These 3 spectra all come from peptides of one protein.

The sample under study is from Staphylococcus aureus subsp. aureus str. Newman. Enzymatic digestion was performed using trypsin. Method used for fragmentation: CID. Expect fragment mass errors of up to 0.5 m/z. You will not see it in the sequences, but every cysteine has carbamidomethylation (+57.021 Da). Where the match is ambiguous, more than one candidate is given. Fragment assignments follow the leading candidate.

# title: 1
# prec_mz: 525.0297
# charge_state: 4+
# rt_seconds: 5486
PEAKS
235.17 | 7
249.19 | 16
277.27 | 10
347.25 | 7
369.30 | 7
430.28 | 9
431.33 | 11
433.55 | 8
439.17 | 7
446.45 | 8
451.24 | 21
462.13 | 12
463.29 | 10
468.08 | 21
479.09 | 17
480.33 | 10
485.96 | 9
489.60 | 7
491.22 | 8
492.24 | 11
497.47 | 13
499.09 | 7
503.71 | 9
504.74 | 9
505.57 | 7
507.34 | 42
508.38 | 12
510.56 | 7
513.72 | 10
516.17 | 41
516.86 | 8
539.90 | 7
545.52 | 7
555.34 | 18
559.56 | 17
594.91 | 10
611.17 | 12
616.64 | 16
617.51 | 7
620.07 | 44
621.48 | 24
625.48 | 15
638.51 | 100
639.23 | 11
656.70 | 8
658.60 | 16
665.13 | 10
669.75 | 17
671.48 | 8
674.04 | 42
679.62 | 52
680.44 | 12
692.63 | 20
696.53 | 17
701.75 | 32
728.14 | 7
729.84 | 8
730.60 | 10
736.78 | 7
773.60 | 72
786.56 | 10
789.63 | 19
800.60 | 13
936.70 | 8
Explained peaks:
m/z 369.30: y(3)
m/z 431.33: y(7)^2
m/z 504.74: y(8)^2
m/z 555.34: y(9)^2
m/z 620.07: y(10)^2
m/z 701.75: y(11)^2
m/z 736.78: y(12)^2
m/z 625.48: b(5)
m/z 696.53: b(6)
m/z 430.28: b(7)^2
m/z 545.52: b(9)^2
m/z 800.60: b(13)^2
m/z 638.51: b(16)^3
Likeliest peptide: R[Label:13C(6)15N(4)]ITDEAYETFLK[Label:13C(6)15N(2)]NEIAR[Label:13C(6)15N(4)], 98%

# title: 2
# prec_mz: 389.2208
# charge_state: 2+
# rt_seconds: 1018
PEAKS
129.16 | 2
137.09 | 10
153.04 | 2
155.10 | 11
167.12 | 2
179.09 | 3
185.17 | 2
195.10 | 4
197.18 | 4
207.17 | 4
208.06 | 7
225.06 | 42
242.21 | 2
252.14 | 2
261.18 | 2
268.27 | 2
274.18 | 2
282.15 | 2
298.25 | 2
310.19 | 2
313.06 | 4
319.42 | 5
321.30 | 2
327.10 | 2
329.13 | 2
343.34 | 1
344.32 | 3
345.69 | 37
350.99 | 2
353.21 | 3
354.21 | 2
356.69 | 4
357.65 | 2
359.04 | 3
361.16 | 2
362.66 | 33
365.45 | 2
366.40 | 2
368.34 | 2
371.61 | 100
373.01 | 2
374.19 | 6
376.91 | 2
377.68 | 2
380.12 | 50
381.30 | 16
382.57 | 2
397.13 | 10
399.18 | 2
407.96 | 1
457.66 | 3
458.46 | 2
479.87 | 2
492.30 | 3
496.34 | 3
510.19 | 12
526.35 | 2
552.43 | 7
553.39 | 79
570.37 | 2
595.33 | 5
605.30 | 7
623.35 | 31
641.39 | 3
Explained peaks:
m/z 155.10: y(1)
m/z 268.27: y(2)
m/z 381.30: y(3)
m/z 496.34: y(4)
m/z 553.39: y(5)
m/z 345.69: y(6)^2
m/z 225.06: b(2)
m/z 282.15: b(3)
m/z 397.13: b(4)
m/z 510.19: b(5)
m/z 623.35: b(6)
m/z 137.09: y(1)-H2O
m/z 207.17: b(2)-H2O
m/z 492.30: b(5)-H2O
m/z 605.30: b(6)-H2O
m/z 197.18: a(2)
m/z 595.33: a(6)
m/z 380.12: p-H2O^2
Likeliest peptide: SHGDLIK[Label:13C(6)15N(2)], 99%

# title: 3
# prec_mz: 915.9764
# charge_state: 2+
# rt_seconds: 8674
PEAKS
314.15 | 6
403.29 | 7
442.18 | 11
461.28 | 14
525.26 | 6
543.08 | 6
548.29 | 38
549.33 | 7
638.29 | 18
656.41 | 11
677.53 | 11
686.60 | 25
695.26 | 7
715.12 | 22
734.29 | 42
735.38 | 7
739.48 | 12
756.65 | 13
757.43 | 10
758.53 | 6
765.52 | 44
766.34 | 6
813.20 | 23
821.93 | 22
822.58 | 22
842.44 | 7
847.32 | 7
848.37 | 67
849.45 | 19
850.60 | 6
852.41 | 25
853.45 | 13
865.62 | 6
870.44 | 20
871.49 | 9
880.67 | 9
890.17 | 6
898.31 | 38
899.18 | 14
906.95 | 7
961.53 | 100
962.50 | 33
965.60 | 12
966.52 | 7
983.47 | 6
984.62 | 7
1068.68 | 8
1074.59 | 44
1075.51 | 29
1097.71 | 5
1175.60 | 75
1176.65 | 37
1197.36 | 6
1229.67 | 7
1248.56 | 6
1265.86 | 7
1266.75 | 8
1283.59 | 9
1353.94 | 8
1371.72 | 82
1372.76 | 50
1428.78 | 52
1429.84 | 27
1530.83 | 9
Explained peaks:
m/z 314.15: y(2)
m/z 461.28: y(3)
m/z 548.29: y(4)
m/z 734.29: y(5)
m/z 848.37: y(6)
m/z 961.53: y(7)
m/z 1074.59: y(8)
m/z 1175.60: y(9)
m/z 1371.72: y(11)
m/z 686.60: y(11)^2
m/z 1428.78: y(12)
m/z 715.12: y(12)^2
m/z 765.52: y(13)^2
m/z 821.93: y(14)^2
m/z 403.29: b(4)
m/z 656.41: b(7)
m/z 757.43: b(8)
m/z 870.44: b(9)
m/z 983.47: b(10)
m/z 1097.71: b(11)
m/z 1283.59: b(12)
m/z 677.53: y(11)-H2O^2
m/z 442.18: b(5)-H2O
m/z 638.29: b(7)-H2O
m/z 852.41: b(9)-H2O
m/z 965.60: b(10)-H2O
m/z 842.44: a(9)
m/z 906.95: p-H2O^2
m/z 549.33: y(4) iso1
m/z 735.38: y(5) iso1
m/z 758.53: b(8) iso1
m/z 849.45: y(6) iso1
m/z 853.45: b(9)-H2O iso1
m/z 871.49: b(9) iso1
m/z 962.50: y(7) iso1
m/z 966.52: b(10)-H2O iso1
m/z 1075.51: y(8) iso1
m/z 1176.65: y(9) iso1
m/z 1372.76: y(11) iso1
m/z 1429.84: y(12) iso1
Likeliest peptide: GMLTGPVTILNWSFER[Label:13C(6)15N(4)], 99%

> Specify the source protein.
5-methyltetrahydropteroyltriglutamate--homocysteine methyltransferase (metE, A6QE38).

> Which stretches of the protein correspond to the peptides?
RITDEAYETFLKNEIAR (440-456), GMLTGPVTILNWSFER (539-554), SHGDLIK (658-664).

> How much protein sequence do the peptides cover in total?
They account for 40 of the protein's 742 residues (5%).